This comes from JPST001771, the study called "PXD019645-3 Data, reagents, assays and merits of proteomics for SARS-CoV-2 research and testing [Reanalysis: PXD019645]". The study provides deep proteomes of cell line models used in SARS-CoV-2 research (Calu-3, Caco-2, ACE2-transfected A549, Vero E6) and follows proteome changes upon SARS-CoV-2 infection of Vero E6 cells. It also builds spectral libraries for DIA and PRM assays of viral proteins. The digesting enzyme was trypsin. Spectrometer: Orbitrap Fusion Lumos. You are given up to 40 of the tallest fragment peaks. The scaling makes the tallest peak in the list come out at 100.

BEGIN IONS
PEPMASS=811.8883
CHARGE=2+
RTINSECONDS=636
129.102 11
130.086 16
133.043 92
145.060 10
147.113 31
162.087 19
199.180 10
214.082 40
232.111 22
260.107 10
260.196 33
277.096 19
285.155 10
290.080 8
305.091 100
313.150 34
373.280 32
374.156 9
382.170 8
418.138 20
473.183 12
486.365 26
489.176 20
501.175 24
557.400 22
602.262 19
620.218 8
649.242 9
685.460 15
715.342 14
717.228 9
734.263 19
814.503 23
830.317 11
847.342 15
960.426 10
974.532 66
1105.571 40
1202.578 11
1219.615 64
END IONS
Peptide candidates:
  SGC[Carbamidomethyl]VNMC[Carbamidomethyl]EQALLIK 99%
PTMs: carbamidomethylation on C3 and carbamidomethylation on C7; Formula: C66H115N19O22S3; Calculated monoisotopic mass: 1621.7626 Da; Error: -0.4 ppm; Explained intensity: 74%; Bonds covered: 12 of 13; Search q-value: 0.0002; Residues whose order the peaks leave open: S1-G2
Assignments:
y1: 147.113
y2: 260.196
y3: 373.280
y4: 486.365
y5: 557.400
y6: 685.460
y7: 814.503
y8: 974.532
y9: 1105.571
y10: 1219.615
b2: 145.060
b3: 305.091
b6: 649.242
y1-H2O: 129.102
y1-NH3: 130.086
y10-NH3: 1202.578
b5-NH3: 501.175
a3: 277.096
internal C[Carbamidomethyl]V-CO: 232.111
internal C[Carbamidomethyl]V: 260.107
internal C[Carbamidomethyl]E: 290.080
internal C[Carbamidomethyl]EQ: 418.138
internal C[Carbamidomethyl]EQA: 489.176
immonium C(cam): 133.043